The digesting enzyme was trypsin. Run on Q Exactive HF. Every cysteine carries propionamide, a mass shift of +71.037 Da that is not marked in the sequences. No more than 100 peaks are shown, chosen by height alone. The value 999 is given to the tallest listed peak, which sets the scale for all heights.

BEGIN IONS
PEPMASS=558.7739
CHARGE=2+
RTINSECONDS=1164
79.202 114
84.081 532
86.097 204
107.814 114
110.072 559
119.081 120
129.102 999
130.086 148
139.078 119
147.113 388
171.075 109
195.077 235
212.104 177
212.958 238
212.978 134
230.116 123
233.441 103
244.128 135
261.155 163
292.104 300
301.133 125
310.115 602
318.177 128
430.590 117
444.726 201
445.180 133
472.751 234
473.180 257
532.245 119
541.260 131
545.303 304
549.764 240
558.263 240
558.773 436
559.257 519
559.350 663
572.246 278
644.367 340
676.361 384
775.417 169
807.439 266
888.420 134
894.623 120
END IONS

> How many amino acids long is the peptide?
It contains 10 residues.

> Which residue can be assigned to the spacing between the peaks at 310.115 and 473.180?
They sit 163.065 apart, and that matches tyrosine (Y) (residue mass 163.063).

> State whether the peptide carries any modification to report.
Nope.

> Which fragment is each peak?
y1 +K (147.113) | y2 +N (261.155) | y3 +G (318.177) | y5 +LN (545.303) | y6 +V (644.367) | y7 +Y (807.439) | y8++ +H (472.751) | b3 +GDH (310.115) | b4 +Y (473.180) | b5 +V (572.246) | y1-H2O (129.102) | y1-NH3 (130.086) | y2-NH3 (244.128) | b3-H2O (292.104) | a4 (445.180) | parent-H2O++ (549.764) | parent++ (558.773) | immonium K-NH3 (84.081) | immonium L/I (86.097) | immonium H (110.072)

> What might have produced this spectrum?
* GDHYVLNGNK	0.99

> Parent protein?
Isovaleryl-CoA dehydrogenase, mitochondrial (IVD, Q3SZI8), residues 187 to 196.

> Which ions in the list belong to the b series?
b3, b4 and b5.

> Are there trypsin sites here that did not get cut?
No missed cleavages.

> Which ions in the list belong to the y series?
y1, y2, y3, y5, y6, y7 and y8.